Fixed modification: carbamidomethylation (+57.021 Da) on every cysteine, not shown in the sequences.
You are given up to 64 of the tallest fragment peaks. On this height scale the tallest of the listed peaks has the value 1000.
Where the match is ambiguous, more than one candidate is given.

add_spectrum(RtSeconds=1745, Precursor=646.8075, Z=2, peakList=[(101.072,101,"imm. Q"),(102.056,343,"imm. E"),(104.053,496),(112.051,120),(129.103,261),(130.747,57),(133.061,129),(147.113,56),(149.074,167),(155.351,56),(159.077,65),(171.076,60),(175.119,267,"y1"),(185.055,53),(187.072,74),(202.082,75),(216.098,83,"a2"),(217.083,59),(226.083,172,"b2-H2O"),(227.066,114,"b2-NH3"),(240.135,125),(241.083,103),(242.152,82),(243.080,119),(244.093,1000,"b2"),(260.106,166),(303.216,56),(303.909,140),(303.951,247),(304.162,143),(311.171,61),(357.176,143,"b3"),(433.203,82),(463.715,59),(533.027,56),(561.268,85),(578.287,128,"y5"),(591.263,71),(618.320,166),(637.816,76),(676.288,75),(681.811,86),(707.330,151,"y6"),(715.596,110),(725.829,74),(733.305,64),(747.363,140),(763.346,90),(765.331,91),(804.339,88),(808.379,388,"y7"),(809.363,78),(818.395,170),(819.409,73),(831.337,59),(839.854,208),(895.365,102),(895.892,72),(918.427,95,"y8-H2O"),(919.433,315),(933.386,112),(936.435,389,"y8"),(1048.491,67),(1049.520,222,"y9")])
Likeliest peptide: DQIQTETSSQR
Reliability: very strong
Modified residues: none
Theoretical neutral mass: 1291.6004 Da
Explained intensity: 39%
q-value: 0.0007
Observed mass: 1291.600 Da
Order not fixed by the main ion series: D1-Q2, T7-Q10
Further peaks fit a co-eluting peptide: MQNDSAENETAEGEEKR (3+), giving b2 at 260.11 | y2 at 303.22 | y5 at 618.32 | y6 at 747.36 | y7 at 818.40 | y9 at 1048.49

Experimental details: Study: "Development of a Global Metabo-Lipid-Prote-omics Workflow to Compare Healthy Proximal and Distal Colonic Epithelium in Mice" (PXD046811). Taxon: Mus musculus. The sample: genotype: wild type; health: healthy. The protein sample was treated with trypsin for digestion. Data were collected with HCD fragmentation on Q Exactive HF-X.